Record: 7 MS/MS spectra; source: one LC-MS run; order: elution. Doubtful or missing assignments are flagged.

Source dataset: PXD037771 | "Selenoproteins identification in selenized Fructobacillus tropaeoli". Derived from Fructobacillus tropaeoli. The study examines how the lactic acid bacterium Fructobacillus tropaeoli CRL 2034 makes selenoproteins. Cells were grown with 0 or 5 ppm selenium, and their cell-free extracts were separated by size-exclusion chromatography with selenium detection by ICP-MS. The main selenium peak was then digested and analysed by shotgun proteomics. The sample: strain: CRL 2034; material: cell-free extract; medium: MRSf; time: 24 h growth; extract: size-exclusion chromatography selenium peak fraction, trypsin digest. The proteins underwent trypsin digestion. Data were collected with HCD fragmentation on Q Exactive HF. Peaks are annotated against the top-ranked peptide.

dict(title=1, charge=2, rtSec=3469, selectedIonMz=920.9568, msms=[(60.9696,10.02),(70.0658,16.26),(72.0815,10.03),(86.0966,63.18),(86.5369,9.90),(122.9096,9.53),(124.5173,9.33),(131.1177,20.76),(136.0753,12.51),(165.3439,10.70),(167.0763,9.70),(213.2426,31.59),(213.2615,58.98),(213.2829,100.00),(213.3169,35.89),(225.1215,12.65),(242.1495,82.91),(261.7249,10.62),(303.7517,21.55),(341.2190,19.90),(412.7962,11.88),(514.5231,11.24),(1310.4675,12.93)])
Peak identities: nothing assigned
Suggested sequence: no peptide assigned

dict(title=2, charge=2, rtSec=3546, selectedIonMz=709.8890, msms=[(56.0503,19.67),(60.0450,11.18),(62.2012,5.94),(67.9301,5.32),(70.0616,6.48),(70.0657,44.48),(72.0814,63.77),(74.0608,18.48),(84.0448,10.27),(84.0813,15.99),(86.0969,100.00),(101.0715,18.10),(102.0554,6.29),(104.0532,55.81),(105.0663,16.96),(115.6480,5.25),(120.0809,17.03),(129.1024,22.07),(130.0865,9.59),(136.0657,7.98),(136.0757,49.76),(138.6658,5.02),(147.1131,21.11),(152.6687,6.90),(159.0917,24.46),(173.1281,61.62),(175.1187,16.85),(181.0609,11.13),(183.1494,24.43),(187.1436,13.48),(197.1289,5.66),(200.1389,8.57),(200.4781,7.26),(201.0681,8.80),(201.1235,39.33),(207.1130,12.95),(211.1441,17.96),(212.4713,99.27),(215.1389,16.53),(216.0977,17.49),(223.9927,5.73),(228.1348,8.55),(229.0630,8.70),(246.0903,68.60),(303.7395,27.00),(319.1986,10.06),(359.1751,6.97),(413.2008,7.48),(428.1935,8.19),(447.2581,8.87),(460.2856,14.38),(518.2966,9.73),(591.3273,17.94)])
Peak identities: 147.11: y(1) +K; 319.20: y(3) +AT; 447.26: y(4) +Q; 518.30: y(5) +A; 246.09: b(2) +MN; 359.18: b(3) +L; 129.10: y(1)-H2O; 130.09: y(1)-NH3; 229.06: b(2)-NH3; 428.19: b(4)-H2O; 60.05: immonium S; 74.06: immonium T; 84.04: immonium Q-NH3; 84.08: immonium K-NH3; 86.10: immonium L/I; 101.07: immonium Q; 104.05: immonium M
Suggested sequence: MNLSLQTIAQATK
Chance of being right: 0.80

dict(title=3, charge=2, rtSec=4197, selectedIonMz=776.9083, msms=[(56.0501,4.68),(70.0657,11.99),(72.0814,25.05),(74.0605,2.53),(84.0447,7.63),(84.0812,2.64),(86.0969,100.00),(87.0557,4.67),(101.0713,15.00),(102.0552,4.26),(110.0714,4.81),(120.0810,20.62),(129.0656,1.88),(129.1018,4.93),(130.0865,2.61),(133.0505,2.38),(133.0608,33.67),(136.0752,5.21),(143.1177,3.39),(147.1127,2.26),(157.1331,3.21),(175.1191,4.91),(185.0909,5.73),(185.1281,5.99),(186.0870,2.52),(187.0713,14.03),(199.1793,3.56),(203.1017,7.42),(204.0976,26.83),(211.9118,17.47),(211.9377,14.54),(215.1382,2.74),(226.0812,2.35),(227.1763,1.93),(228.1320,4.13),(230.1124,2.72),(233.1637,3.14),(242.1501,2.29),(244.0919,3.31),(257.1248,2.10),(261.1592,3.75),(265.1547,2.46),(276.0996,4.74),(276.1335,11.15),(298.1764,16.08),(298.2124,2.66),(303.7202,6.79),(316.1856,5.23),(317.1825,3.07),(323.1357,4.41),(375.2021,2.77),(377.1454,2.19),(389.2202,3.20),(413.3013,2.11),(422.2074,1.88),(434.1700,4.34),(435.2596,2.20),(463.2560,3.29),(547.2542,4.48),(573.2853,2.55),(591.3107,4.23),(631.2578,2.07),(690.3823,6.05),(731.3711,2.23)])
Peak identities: nothing assigned
Suggested sequence: no reliable match

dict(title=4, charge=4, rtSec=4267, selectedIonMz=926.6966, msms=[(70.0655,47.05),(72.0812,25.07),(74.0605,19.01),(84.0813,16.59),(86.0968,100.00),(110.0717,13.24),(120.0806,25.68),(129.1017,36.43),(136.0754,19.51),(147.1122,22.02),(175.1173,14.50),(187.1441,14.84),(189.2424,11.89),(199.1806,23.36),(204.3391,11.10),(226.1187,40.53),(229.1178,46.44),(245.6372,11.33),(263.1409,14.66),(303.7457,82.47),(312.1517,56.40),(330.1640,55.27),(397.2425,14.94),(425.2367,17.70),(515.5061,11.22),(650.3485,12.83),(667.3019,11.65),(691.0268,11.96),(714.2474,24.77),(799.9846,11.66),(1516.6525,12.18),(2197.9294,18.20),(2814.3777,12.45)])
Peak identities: nothing assigned
Suggested sequence: no peptide assigned

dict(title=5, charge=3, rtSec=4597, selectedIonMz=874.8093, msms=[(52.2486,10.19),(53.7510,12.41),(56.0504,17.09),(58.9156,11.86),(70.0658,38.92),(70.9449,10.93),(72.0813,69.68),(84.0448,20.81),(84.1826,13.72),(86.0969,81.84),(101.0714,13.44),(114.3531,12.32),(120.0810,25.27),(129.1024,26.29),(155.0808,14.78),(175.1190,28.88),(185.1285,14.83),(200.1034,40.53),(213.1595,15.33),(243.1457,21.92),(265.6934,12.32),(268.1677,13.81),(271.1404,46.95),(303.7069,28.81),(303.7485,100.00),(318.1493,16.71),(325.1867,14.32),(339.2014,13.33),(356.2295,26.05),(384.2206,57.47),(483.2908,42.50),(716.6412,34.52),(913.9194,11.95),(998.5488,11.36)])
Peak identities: nothing assigned
Suggested sequence: not identified

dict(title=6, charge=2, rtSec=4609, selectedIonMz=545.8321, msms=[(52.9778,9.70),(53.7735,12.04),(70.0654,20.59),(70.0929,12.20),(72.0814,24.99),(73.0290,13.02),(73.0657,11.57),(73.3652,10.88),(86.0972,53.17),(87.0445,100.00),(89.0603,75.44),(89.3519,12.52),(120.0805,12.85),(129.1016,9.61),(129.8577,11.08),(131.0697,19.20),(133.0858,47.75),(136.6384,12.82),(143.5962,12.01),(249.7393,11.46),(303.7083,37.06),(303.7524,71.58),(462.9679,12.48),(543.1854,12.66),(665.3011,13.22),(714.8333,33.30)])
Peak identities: nothing assigned
Suggested sequence: unknown

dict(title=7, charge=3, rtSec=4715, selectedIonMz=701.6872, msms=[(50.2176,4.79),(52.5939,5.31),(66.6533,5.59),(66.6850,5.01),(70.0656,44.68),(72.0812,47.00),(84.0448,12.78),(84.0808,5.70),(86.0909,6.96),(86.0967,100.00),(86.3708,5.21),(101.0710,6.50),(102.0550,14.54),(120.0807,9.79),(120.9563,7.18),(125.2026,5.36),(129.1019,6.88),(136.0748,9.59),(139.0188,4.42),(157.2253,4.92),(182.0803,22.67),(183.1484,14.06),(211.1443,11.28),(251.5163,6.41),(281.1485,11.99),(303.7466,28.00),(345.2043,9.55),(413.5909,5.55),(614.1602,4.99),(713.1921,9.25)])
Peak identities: nothing assigned
Suggested sequence: unassigned